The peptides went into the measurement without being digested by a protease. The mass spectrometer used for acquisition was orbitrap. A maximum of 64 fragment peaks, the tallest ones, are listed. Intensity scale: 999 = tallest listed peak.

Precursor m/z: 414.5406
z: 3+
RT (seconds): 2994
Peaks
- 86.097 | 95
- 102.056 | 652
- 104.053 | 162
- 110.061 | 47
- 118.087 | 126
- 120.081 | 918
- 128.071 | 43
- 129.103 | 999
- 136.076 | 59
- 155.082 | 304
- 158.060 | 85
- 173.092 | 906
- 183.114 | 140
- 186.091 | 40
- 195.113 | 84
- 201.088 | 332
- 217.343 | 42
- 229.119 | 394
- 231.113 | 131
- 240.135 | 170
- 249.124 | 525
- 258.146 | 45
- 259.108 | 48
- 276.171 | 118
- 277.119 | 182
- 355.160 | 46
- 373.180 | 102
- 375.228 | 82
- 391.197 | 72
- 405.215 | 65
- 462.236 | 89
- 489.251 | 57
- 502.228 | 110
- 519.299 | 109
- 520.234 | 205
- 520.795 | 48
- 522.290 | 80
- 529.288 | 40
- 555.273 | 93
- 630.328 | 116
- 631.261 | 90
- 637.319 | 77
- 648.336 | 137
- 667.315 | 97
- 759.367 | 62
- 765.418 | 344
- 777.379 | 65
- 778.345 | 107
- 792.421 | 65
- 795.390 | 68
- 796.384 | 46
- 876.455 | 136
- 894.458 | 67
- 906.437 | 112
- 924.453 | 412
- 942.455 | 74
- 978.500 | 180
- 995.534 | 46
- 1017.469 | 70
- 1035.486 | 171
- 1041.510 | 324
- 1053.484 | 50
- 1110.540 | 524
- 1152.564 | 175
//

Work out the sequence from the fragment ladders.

Precursor m/z 414.5406 at 3+ works out to 1240.600 Da neutral mass.

Series: y; read from: C-terminus; start: water plus a proton (19.018):
y1 118.087: +99.069 = V
y3 375.228: +257.141 = possibly E + K, or R + T (order not shown)
y4 522.290: +147.062 = F
y5 637.319: +115.029 = D
y6 765.418: +128.099 = K
y7 894.458: +129.040 = E
y8 1041.510: +147.052 = F
Going from the last y ion to the whole peptide (MH+): 200.10 = possibly A + E, or L/I + S, or T + V (order not shown)

Reading, N- to C-terminus: [200.10]FEKDF[257.141]V (unresolved stretches are given as masses).

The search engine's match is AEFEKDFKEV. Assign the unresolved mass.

AE weighs 200.080, for the gap of 200.10.
KE weighs 257.138, for the gap of 257.141.
The peptide's calculated mass is 1240.598 Da.

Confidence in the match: very high
Ion assignments:
102.056 imm(E)
118.087 y1
120.081 imm(F)
173.092 a2
201.088 b2
229.119 y2-H2O
375.228 y3
391.197 internal KDF
405.215 internal FEK
522.290 y4
637.319 y5
765.418 y6
876.455 y7-H2O
894.458 y7
1041.510 y8
1152.564 y9-H2O